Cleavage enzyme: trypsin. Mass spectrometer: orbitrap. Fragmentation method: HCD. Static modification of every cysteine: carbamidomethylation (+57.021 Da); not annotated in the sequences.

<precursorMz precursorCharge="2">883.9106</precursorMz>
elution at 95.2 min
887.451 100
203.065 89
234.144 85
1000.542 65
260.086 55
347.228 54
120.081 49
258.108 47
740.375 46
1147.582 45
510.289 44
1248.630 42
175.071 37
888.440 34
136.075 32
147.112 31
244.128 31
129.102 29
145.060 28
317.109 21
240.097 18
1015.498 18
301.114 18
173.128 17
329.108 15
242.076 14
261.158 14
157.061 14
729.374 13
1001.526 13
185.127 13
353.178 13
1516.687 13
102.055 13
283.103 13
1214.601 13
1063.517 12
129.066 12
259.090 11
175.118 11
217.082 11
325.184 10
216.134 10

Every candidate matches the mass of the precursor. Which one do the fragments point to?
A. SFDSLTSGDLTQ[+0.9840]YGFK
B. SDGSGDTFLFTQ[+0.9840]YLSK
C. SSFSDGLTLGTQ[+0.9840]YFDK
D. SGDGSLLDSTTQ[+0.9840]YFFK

SDGSGDTFLFTQ[+0.9840]YLSK, labeled B. Tally of matched b and y ions: 1 for A, 11 for B, 2 for C and 4 for D.

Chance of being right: 0.95
Peaks accounted for: 147.112 y1, 234.144 y2, 347.228 y3, 510.289 y4, 740.375 y6, 887.451 y7, 1000.542 y8, 1147.582 y9, 1248.630 y10, 203.065 b2, 260.086 b3, 129.102 y1-H2O, 216.134 y2-H2O, 242.076 b3-H2O, 329.108 b4-H2O, 175.071 a2, 145.060 int. GS, 217.082 int. DT, 261.158 int. FL, 317.109 int. DGSG, 120.081 imm F, 136.075 imm Y